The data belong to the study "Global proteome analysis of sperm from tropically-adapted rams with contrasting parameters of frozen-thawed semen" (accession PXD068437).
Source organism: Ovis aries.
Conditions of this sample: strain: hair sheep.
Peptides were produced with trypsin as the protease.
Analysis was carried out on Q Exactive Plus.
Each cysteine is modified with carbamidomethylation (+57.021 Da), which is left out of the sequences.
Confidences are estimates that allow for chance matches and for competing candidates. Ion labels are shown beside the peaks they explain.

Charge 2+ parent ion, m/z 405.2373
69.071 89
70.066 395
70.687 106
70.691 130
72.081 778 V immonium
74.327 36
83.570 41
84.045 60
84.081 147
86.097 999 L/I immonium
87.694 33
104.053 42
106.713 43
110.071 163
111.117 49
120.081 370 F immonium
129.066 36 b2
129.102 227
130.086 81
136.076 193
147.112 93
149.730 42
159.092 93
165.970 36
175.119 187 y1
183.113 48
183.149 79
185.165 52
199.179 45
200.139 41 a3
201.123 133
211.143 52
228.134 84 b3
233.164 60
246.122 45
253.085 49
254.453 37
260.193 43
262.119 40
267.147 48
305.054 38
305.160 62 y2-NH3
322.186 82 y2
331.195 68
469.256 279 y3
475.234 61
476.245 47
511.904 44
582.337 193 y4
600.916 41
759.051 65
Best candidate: AGVLFFR
P(correct): 95%
Other possibilities: none
PTMs: none | Chemical formula: C40H60N10O8 | Calculated monoisotopic mass: 808.4596 Da | Precursor mass error: +0.6 ppm | Bonds covered: 5 of 6 | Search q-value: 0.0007 | From protein: EF-hand calcium binding domain 5 (EFCAB5, A0AC11BUM7) | Location: 1347-1353 | Species: Ovis aries | Residues the ladder does not order: A1-G2